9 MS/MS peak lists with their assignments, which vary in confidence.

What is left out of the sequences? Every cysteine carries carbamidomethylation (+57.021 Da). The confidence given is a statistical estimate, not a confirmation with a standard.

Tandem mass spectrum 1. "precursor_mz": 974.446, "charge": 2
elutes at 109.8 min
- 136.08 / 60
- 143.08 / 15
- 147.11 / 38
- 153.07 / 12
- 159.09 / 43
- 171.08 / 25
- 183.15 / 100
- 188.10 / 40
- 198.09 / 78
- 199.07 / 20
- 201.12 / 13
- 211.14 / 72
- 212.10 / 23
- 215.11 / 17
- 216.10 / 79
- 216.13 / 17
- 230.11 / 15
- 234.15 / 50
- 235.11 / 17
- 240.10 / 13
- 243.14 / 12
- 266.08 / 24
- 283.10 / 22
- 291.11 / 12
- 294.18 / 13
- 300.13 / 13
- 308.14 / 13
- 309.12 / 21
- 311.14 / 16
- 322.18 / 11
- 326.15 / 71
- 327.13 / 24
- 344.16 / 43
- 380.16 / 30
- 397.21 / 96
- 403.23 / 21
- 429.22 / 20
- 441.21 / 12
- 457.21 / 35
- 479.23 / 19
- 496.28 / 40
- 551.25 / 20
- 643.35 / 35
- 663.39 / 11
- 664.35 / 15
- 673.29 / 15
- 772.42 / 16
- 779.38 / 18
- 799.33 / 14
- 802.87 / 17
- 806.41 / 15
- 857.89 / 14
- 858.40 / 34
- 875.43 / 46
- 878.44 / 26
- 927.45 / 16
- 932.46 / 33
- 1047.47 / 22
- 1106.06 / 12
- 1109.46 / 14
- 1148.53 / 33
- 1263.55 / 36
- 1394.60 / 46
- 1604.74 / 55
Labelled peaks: immonium Y (136.08); y1 (147.11); PI-CO internal (183.15); a2 (188.10); b2-H2O (198.09); b2-NH3 (199.07); PI internal (211.14); TQ-H2O internal (212.10); b2 (216.10); y2-H2O (216.13); TQ internal (230.11); y2 (234.15); YF internal (311.14); b3-H2O (326.15); b3-NH3 (327.13); b3 (344.16); S(-18.01)YF internal (380.16); y3 (397.21); b4 (441.21); PIMD internal (457.21); S(-18.01)YFV internal (479.23); y4 (496.28); y5 (643.35); PIMDTD internal (673.29); y14^2 (802.87); y6 (806.41); y15-H2O^2 (857.89); y7-NH3 (858.40); y7 (875.43); y8 (932.46); y9 (1047.47); y10 (1148.53); y11 (1263.55); y12 (1394.60); y14 (1604.74)
Proposed sequence: NTQPIMDTDGS(-18.01)YFVYSK (confidence 0.85)
Theoretical neutral mass: 1946.8720 Da; Precursor neutral mass: 1946.877 Da

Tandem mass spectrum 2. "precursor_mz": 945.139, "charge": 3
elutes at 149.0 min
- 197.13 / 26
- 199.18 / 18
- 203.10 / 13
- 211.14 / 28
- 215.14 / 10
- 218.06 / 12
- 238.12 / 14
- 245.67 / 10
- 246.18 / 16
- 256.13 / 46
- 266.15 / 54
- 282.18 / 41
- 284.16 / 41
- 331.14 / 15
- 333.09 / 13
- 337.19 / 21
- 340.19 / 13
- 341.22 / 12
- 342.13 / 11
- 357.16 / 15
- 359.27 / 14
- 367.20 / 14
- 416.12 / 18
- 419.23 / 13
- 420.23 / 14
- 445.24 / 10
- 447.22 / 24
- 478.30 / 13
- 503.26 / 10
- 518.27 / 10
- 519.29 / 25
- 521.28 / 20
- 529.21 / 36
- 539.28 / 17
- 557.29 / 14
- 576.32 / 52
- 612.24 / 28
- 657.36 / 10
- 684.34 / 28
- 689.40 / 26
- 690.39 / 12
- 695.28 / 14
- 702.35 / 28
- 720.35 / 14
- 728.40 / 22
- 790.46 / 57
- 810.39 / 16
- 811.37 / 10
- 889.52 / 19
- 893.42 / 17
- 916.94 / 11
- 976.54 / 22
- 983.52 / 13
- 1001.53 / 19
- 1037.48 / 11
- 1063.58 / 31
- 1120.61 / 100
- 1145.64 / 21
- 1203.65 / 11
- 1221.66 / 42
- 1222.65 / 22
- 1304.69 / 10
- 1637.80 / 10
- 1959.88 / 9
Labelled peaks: PV internal (197.13); b2 (203.10); PL internal (211.14); TL internal (215.14); CG internal (218.06); y2 (246.18); b3-H2O (256.13); PSV-H2O internal (266.15); PLA internal (282.18); PSV internal (284.16); LGC internal (331.14); CGD internal (333.09); PVC internal (357.16); y3 (359.27); CGDT(-18.01) internal (416.12); YPLA internal (445.24); PSVY internal (447.22); PLAPV internal (478.30); y4 (519.29); PVCGD internal (529.21); b6-H2O (539.28); b6 (557.29); y5 (576.32); PVCGDT(-18.01) internal (612.24); PSVYPL internal (657.36); y6 (689.40); b7-H2O (702.35); b7 (720.35); y7 (790.46); y16-NH3^2 (810.39); y8 (889.52); y18^2 (916.94); y9 (976.54); b10-H2O (983.52); b10 (1001.53); y10 (1063.58); y11 (1120.61); y12-H2O (1203.65); y12 (1221.66); y13 (1304.69)
Proposed sequence: TTAPSVYPLAPVCGDT(-18.01)TGSSVTLGCLVK (confidence 0.50); alternatively TTAPSVYPLAPVCGD(-18.01)TTGSSVTLGCLVK (confidence 0.30); alternatively TTAPSVYPLAPVCGDTT(-18.01)GSSVTLGCLVK (confidence 0.10)
Same sequence; the site is what is uncertain.
Precursor neutral mass: 2832.395 Da

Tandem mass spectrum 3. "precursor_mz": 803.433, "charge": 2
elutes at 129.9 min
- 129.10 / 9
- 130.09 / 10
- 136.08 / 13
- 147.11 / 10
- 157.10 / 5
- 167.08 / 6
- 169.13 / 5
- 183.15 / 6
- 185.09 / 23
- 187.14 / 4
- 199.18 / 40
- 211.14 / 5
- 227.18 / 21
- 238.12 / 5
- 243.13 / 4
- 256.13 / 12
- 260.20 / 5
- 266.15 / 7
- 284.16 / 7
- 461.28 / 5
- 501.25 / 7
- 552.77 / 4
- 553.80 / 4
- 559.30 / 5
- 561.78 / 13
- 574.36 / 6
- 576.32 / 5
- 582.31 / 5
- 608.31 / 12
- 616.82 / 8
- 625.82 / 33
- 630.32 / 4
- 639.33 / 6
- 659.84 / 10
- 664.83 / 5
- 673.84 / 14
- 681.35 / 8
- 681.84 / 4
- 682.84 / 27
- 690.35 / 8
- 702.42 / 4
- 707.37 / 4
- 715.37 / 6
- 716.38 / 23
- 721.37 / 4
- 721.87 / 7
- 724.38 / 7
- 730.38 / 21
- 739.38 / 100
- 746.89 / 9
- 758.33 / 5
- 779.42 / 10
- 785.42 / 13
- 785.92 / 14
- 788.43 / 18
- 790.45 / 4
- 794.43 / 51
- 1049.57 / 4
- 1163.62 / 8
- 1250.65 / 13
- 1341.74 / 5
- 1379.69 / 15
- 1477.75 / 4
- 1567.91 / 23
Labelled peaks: none made
Proposed sequence: unassigned
Precursor neutral mass: 1604.851 Da

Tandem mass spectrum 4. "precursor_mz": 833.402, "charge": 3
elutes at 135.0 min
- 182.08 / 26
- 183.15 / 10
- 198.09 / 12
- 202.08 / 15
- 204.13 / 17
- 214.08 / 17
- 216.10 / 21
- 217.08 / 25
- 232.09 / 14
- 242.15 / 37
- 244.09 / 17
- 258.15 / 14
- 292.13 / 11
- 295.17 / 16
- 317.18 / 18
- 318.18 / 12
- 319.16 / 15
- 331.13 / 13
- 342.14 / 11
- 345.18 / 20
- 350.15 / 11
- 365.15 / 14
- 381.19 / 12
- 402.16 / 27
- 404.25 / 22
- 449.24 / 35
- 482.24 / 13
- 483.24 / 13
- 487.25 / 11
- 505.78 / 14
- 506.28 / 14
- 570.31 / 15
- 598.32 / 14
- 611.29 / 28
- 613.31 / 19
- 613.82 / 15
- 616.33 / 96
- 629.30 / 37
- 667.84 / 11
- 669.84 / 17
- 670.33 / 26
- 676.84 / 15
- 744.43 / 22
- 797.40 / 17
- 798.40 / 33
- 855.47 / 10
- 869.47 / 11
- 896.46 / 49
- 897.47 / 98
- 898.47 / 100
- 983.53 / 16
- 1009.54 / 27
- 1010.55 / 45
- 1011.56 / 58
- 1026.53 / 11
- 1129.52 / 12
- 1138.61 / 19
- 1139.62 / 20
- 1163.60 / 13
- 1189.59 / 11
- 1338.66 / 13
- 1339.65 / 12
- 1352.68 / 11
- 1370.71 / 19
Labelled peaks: none made
Proposed sequence: not identified
Precursor neutral mass: 2497.184 Da

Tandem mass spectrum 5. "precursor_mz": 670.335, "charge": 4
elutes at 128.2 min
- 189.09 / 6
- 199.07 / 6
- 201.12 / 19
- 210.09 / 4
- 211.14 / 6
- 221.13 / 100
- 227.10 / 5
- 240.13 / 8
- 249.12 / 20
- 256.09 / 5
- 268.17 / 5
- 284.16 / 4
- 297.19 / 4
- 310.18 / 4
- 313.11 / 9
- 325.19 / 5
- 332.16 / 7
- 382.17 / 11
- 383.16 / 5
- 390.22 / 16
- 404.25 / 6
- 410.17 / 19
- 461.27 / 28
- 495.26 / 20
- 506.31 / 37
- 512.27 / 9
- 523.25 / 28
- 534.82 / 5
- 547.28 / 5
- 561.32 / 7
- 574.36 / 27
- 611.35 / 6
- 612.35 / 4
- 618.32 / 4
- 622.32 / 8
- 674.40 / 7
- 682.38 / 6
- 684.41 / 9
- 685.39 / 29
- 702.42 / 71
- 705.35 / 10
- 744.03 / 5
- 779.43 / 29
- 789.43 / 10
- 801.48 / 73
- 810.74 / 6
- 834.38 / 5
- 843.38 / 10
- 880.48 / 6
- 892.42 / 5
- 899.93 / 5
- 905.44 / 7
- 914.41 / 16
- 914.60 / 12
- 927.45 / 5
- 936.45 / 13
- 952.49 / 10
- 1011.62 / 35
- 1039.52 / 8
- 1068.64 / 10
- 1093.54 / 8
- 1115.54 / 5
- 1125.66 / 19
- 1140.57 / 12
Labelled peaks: a2 (221.13); b2 (249.12); PAV internal (268.17); y2 (310.18); b3-H2O (332.16); y7^2 (390.22); y4 (512.27); y5 (611.35); y6 (682.38); y20^3 (744.03); y7 (779.43); b7-H2O (789.43); y22^3 (810.74); b15-H2O^2 (834.38); b15^2 (843.38); y8 (880.48); b16^2 (899.93); y17-H2O^2 (927.45); y17^2 (936.45); y20^2 (1115.54)
Proposed sequence: TFTVTEKPEVIDASELTPAVTTYK plus a potassium ion in place of a proton (+37.956 Da), site not determined (confidence 0.40)
Precursor neutral mass: 2677.311 Da

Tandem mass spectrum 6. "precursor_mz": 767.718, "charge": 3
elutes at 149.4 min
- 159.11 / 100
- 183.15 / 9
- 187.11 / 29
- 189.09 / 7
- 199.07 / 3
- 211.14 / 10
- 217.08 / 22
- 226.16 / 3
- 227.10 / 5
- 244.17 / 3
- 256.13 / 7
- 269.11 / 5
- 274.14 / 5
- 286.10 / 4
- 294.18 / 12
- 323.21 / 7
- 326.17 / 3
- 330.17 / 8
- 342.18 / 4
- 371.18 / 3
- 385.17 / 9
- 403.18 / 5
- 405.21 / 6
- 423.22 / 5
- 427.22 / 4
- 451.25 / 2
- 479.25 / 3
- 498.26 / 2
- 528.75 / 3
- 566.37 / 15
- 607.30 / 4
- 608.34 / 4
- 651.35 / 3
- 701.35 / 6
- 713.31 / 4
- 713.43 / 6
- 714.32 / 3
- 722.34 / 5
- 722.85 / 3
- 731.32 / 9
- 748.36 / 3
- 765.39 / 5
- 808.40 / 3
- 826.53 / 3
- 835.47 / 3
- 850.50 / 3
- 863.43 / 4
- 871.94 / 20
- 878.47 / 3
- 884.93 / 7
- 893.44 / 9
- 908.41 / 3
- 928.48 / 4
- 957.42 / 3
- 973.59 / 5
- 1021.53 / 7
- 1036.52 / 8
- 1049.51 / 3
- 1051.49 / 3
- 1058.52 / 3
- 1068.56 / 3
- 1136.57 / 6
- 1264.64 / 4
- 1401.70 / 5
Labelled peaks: none made
Proposed sequence: unknown
Precursor neutral mass: 2300.132 Da

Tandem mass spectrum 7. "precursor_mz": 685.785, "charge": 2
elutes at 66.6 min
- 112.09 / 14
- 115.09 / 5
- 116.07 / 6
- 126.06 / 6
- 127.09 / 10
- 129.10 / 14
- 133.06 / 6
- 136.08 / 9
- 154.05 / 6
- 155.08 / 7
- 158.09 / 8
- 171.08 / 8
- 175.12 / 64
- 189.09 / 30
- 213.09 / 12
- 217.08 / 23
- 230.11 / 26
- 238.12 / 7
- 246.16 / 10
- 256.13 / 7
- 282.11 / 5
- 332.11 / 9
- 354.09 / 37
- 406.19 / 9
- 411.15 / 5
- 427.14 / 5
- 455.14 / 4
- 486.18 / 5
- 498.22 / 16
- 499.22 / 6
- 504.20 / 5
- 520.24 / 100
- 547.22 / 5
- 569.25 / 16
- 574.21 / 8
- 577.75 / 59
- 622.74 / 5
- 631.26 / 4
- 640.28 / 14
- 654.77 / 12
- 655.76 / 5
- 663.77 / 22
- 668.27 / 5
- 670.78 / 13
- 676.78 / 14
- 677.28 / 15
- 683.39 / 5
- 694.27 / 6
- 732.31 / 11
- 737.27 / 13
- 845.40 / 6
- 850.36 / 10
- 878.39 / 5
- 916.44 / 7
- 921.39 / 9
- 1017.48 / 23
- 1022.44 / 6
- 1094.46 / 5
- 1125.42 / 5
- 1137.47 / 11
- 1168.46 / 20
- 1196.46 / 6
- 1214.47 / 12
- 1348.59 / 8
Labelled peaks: none made
Proposed sequence: no confident match
Precursor neutral mass: 1369.555 Da

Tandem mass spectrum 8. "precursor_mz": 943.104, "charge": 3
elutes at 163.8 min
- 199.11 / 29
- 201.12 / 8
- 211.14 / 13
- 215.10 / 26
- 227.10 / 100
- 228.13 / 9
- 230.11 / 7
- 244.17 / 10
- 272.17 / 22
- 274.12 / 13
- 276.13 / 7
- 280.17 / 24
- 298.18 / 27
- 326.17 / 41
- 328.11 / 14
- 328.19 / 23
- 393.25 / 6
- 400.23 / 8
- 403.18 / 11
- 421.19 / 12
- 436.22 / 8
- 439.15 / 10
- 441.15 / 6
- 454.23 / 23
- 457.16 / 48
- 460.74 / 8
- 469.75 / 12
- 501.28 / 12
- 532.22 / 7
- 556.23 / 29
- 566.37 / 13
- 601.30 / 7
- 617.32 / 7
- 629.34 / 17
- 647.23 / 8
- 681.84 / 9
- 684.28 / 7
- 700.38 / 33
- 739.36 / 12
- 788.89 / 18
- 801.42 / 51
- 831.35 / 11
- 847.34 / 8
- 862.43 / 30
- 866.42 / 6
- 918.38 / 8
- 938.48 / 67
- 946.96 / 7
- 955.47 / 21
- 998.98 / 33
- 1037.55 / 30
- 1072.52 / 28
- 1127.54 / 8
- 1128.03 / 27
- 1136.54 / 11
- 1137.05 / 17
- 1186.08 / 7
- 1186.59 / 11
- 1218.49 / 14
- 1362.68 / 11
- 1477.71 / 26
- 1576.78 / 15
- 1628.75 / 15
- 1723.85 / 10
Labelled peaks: PE-CO internal (199.11); VD internal (215.10); PE internal (227.10); VQ internal (228.13); QT internal (230.11); y2 (272.17); SW internal (274.12); QF internal (276.13); PEV internal (326.17); b3 (328.11); VEV internal (328.19); y3 (400.23); FSW-H2O internal (403.18); FSW internal (421.19); b4-H2O (439.15); PEVQ internal (454.23); b4 (457.16); y8-H2O^2 (460.74); y8^2 (469.75); y4 (501.28); b5 (556.23); PEVQF internal (601.30); y5 (629.34); y12^2 (681.84); b6 (684.28); y6 (700.38); y13^2 (739.36); y14^2 (788.89); y7 (801.42); b7 (831.35); y15^2 (862.43); y22^3 (866.42); b8 (918.38); y8 (938.48); y16-NH3^2 (946.96); y16^2 (955.47); y17^2 (998.98); y9 (1037.55); y18^2 (1072.52); y19-H2O^2 (1127.54); y19-NH3^2 (1128.03); y19^2 (1136.54); y19^2 13C (1137.05); y20^2 (1186.08); y20^2 13C (1186.59); y12 (1362.68); y13 (1477.71); y14 (1576.78); y15 (1723.85)
Proposed sequence: DDPEVQFSWFVDD(-18.01)VEVHTAQTQPR (confidence 0.60); alternatively DDPEVQFSWFVDDVE(-18.01)VHTAQTQPR (confidence 0.30)
Same sequence; the site is what is uncertain.
Precursor neutral mass: 2826.290 Da

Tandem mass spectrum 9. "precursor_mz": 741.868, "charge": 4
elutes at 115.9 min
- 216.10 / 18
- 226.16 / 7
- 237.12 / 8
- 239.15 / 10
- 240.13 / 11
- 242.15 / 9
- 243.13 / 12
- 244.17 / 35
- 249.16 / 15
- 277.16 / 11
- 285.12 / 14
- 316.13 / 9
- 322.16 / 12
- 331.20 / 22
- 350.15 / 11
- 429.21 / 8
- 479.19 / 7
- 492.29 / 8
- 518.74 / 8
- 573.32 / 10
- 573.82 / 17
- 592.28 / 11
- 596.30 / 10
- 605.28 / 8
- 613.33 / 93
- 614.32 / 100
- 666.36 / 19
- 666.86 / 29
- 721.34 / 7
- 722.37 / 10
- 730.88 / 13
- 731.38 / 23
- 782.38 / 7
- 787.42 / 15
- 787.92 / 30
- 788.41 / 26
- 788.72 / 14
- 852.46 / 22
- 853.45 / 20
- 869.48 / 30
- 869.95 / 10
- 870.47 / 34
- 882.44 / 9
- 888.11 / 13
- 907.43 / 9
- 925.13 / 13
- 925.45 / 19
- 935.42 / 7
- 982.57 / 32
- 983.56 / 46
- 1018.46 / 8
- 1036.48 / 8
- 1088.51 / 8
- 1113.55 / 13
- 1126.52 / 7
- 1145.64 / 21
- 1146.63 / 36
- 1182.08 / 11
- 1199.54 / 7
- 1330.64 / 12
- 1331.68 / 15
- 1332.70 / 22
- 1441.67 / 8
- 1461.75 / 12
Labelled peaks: SQ internal (216.10); y2-H2O (226.16); LQ internal (242.15); LE internal (243.13); y2 (244.17); YL-CO internal (249.16); YL internal (277.16); b3-H2O (285.12); EW internal (316.13); WY-CO internal (322.16); y3 (331.20); WY internal (350.15); LEW internal (429.21); EWY internal (479.19); y9^2 (492.29); y10^2 (573.82); YLEW internal (592.28); y6-H2O (596.30); b12-H2O^2 (605.28); y6 (614.32); y11^2 (666.86); y12-H2O^2 (722.37); y12^2 (731.38); y13^2 (787.92); y8-H2O (852.46); y8-NH3 (853.45); y8 (870.47); y23^3 (888.11); y9 (983.56); y19^2 (1113.55); b11 (1126.52); y10 (1146.63); y20^2 (1182.08); y23^2 (1331.68); y11 (1332.70); y12 (1461.75)
Proposed sequence: SSQSIVHTN(+0.98)GNTYLEWYLQKPGQ(+0.98)SPK (confidence 0.80); alternatively SSQSIVHTNGN(+0.98)TYLEWYLQKPGQ(+0.98)SPK (confidence 0.15)
Same sequence; the site is what is uncertain.
Precursor neutral mass: 2963.443 Da

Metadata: Protease used: trypsin. Which instrument and fragmentation? Q Exactive HF and HCD.